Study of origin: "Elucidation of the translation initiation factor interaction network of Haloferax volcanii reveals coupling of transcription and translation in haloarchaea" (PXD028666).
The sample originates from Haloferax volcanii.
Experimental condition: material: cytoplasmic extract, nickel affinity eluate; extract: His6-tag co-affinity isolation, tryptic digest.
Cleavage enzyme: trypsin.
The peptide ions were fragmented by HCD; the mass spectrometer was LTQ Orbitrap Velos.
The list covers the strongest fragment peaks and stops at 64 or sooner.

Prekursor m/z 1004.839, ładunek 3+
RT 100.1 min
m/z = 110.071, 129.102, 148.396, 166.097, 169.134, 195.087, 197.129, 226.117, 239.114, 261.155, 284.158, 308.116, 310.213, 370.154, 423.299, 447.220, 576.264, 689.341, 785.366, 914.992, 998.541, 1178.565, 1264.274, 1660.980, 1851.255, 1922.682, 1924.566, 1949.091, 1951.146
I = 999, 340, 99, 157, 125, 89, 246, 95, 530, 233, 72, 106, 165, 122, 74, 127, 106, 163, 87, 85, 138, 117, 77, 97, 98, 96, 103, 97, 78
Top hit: HTMLSWNDGRPELWYKPVILEGENK
Chance of being right: 0.90
Alternatives: n/a
Chemical formula: C137H206N36O39S | Intensity explained: 68% | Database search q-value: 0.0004 | Neutral mass: 3011.495 Da
Explained peaks: 261.155 y2 | 447.220 y4 | 576.264 y5 | 689.341 y6 | 998.541 y9 | 239.114 b2 | 370.154 b3 | 129.102 y1-H2O | 169.134 internal-PV-CO | 197.129 internal-PV | 310.213 internal-PVI | 423.299 internal-PVIL | 110.071 immonium H